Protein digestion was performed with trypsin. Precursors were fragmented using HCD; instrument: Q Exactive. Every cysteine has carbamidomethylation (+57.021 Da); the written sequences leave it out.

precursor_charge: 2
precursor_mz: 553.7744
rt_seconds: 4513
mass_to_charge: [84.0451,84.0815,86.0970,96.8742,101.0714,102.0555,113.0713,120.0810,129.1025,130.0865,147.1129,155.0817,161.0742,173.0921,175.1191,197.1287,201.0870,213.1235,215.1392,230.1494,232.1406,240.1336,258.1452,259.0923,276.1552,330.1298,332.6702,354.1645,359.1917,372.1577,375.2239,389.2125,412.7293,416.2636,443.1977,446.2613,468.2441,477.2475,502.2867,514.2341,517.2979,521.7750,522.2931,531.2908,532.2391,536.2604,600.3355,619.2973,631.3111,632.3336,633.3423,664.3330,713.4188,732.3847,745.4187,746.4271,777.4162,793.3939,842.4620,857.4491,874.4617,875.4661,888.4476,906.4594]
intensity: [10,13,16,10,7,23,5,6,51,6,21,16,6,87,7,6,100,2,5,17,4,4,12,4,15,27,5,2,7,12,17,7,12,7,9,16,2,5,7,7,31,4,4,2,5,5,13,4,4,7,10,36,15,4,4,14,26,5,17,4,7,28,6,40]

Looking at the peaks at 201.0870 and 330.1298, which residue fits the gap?
For a gap of 129.0428, the match is glutamate (E), with residue mass 129.0426.

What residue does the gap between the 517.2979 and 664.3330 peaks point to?
The observed gap, 147.0351, agrees with the residue mass of methionine (M) with oxidation, 147.0354.

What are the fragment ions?
84.0451,imm. E-H2O
84.0815,imm. K-NH3
86.0970,imm. L/I
102.0555,imm. E
129.1025,y1-H2O
130.0865,y1-NH3
147.1129,y1
173.0921,a2
201.0870,b2
258.1452,y2-H2O
259.0923,int(EE)
276.1552,y2
330.1298,b3
332.6702,y6(2+)
375.2239,y3
389.2125,y7(2+)
446.2613,y4
517.2979,y5
521.7750,prec-CH4SO(2+)
600.3355,y6-CH4SO
664.3330,y6
713.4188,y7-CH4SO
777.4162,y7
842.4620,y8-CH4SO
888.4476,y8-H2O
906.4594,y8

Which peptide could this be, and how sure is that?
1. AEELM[Oxidation]AAVEK (0.99)
Further peaks fit a co-eluting peptide: TKEITDALGR, 2+, precursor 552.31. Ions: y1 175.1191, b2 230.1494, y2 232.1406, b3 359.1917, y4 416.2636, y5 531.2908, y6 632.3336, y7 745.4187, y8 874.4617